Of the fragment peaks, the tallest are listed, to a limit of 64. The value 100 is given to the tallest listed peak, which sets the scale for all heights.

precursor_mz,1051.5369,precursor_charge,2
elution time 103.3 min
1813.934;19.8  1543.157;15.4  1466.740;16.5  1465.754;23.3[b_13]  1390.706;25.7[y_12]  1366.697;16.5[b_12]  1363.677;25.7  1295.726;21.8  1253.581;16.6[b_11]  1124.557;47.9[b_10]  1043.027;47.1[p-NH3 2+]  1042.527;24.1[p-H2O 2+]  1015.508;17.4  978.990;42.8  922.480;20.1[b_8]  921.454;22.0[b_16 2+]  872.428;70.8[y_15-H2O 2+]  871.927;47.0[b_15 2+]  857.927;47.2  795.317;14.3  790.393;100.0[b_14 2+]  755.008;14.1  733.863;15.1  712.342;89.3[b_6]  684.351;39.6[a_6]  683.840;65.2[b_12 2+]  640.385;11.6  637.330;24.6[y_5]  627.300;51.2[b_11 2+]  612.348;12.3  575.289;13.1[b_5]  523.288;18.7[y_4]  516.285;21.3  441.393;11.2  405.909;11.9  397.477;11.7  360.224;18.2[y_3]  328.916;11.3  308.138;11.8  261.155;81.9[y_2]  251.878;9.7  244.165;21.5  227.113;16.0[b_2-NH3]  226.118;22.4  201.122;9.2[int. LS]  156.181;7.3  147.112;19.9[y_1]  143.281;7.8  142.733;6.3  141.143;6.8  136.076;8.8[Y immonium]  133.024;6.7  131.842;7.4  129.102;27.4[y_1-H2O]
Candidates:
#1 SRPSFHPLSDELVNYVNK | near certain
PTMs: none
Formula: C94H144N26O29
Explained intensity: 68%
From protein: Cathepsin B (CTSB, P07858)

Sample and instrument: Organism: Homo sapiens. Serum-free conditioned medium was filtered, concentrated (10 kDa cutoff), dissolved in urea/thiourea, reduced, alkylated, trypsin digested and desalted on C18 StageTips. 4 h gradient on a 50 cm C18 EasySpray column, Q Exactive top10 DDA. Experimental condition: material: conditioned medium (secretome); treatment: hypoxia (1% oxygen); time: 24 h; medium: serum-free DMEM; method: SILAC (heavy R10/K8 and light R0/K0, mixed 1:1); silac mix: bone tropic light, parental heavy. The protein sample was treated with trypsin for digestion. Fragmentation type: HCD.